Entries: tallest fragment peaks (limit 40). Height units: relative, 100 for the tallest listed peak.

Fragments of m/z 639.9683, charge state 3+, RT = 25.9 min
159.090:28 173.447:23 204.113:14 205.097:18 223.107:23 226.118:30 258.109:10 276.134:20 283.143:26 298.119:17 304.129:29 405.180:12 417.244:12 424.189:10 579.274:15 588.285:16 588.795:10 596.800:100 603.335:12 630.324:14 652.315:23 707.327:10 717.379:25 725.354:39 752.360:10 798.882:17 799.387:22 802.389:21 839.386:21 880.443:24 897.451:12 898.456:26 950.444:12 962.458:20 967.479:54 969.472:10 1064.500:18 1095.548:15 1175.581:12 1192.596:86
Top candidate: ASYFGAEPQSYNWNRK
Certainty: confident
Mods: none | Cleavages seen: 8 of 15 | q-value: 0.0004 | Protein match: Cyclically-permuted mutarotase family protein (HMPREF0397_0509, D5RBC4) | Protein's organism: Fusobacterium nucleatum
Fragment assignments:
* 159.09 = Imm-W
* 205.10 = int(FG)
* 226.12 = int(PQ)
* 258.11 = int(GAE)
* 276.13 = int(FGA)
* 304.13 = b3-H2O
* 405.18 = int(FGAE)
* 588.29 = y9-NH3^2+
* 596.80 = y9^2+
* 603.34 = y4
* 652.32 = y10-H2O^2+
* 717.38 = y5
* 725.35 = y12^2+
* 798.88 = y13^2+
* 799.39 = y13^2+ M+1
* 880.44 = y6
* 950.44 = y7-NH3
* 967.48 = y7
* 1095.55 = y8
* 1175.58 = y9-NH3
* 1192.60 = y9

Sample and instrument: Biological source: Fusobacterium nucleatum subsp. nucleatum ATCC 23726. Recorded for this sample: strain: ATCC 23726. Enzyme used for proteolysis: trypsin. The spectra come from Orbitrap Fusion, and fragmentation was by HCD.